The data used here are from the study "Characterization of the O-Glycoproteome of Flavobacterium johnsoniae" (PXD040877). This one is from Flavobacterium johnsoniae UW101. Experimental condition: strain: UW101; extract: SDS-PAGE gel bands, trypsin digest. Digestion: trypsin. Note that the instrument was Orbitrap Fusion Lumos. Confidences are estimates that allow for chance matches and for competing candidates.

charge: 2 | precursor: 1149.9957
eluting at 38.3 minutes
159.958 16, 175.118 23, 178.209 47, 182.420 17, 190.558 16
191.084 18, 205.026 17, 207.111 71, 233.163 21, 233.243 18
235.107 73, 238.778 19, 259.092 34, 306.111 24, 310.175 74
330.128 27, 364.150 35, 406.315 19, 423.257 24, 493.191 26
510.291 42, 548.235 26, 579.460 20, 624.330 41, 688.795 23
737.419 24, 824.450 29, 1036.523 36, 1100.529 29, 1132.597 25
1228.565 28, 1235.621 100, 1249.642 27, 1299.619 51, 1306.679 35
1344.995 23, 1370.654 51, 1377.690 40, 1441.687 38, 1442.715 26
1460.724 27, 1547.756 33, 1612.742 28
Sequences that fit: {"YAEEMSM[Oxidation]AAAQM[Oxidation]ESLNSLYK": "65%", "YAEEM[Oxidation]SMAAAQM[Oxidation]ESLNSLYK": "35%"}
These differ only in where the modification sits.
From protein: GldL (gldL, A5FIS9); Location: 144-163; Precursor neutral mass: 2297.977 Da
Marked peaks under the best match:
1235.621 → y11-CH4SO
310.175 → y2
235.107 → b2
207.111 → a2
1299.619 → y11
1370.654 → y12
510.291 → y4
624.330 → y5
1377.690 → y13-CH4SO
1441.687 → y13
1036.523 → y9-CH4SO
364.150 → b3
259.092 → int EE
824.450 → y7
1100.529 → y9
1228.565 → y10
330.128 → int AEE
493.191 → b4
737.419 → y6
423.257 → y3
306.111 → int SM[Oxidation]A